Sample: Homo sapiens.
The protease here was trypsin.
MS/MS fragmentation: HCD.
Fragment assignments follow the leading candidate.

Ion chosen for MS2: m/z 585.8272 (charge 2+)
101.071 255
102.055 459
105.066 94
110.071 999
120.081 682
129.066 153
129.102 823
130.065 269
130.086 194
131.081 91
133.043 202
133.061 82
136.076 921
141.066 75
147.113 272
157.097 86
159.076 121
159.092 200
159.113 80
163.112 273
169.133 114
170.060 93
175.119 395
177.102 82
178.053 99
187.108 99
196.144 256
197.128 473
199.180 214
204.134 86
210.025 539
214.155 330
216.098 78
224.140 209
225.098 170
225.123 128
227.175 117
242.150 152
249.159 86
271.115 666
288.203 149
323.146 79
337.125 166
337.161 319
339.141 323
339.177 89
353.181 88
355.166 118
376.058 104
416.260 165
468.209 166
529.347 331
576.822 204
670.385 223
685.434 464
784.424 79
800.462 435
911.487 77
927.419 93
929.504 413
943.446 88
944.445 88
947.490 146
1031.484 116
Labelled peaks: 175.12 y(1), 288.20 y(2), 416.26 y(3), 529.35 y(4), 685.43 y(6), 800.46 y(7), 929.50 y(8), 242.15 b(2), 911.49 y(8)-H2O, 224.14 b(2)-H2O, 225.12 b(2)-NH3, 353.18 b(3)-H2O, 468.21 b(4)-H2O, 101.07 a(1), 214.16 a(2), 576.82 precursor-H2O++, 102.06 imm(E)
Proposed peptide: QLEN[+0.9840]GVLQIR
Estimated confidence: secure
Not ruled out: none
PTMs: deamidation on N4; Formula: C50H87N15O17; Mass error: -0.5 ppm; Species: Homo sapiens; Observed mass: 1169.640 Da; Order taken from the database: Q1-L2, G5-V6